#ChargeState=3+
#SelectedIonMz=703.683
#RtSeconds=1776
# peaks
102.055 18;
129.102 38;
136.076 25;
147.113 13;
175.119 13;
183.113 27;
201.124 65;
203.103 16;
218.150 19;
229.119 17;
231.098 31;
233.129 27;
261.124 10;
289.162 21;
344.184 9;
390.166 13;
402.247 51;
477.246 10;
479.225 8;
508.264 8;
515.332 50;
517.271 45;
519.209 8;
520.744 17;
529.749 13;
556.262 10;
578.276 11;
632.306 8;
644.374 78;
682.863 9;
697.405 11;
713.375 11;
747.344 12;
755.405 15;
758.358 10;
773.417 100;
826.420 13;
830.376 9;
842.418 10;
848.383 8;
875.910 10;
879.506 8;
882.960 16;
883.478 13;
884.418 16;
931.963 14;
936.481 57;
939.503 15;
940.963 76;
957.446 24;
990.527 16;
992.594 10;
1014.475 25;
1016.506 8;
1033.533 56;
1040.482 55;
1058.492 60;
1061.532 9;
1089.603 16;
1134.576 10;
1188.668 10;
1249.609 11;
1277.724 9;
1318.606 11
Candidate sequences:
#1 EVLH[+15.9949]VHEDTPYEEILNR 0.75
#2 other 0.25
Peaks accounted for: 773.417 (y6), 644.374 (y5), 940.963 (y15^2), 201.124 (a2), 1058.492 (b9-H2O), 936.481 (y7), 1033.533 (y8), 402.247 (y3), 515.332 (y4), 517.271 (y8^2), 233.129 (internal PY-CO), 136.076 (imm Y), 957.446 (b8-H2O), 289.162 (y2), 102.055 (a1), 229.119 (b2), 884.418 (y14^2), 755.405 (y6-H2O), 931.963 (y15-H2O^2), 529.749 (b9-H2O^2), 175.119 (y1), 390.166 (internal PYE), 713.375 (b6-H2O), 578.276 (b10-H2O^2), 1318.606 (b11-H2O), 1249.609 (y10), 1134.576 (y9), 758.358 (y12^2), 261.124 (internal PY), 477.246 (b4-H2O), 842.418 (b7-H2O), 875.910 (y14-NH3^2), 519.209 (internal PYEE), 508.264 (y8-H2O^2), 479.225 (b8-H2O^2), 1016.506 (y8-NH3)

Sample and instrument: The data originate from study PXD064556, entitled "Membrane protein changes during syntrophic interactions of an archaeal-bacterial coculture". The study covers Nitratidesulfovibrio vulgaris str. Hildenborough and Methanococcus maripaludis S2. Conditions of this sample: treatment: monoculture; material: whole cells; medium: CCMA medium, anaerobic, 37 °C; time: stationary phase. The protease here was trypsin. Instrument = Orbitrap Exploris 480; fragmentation = HCD.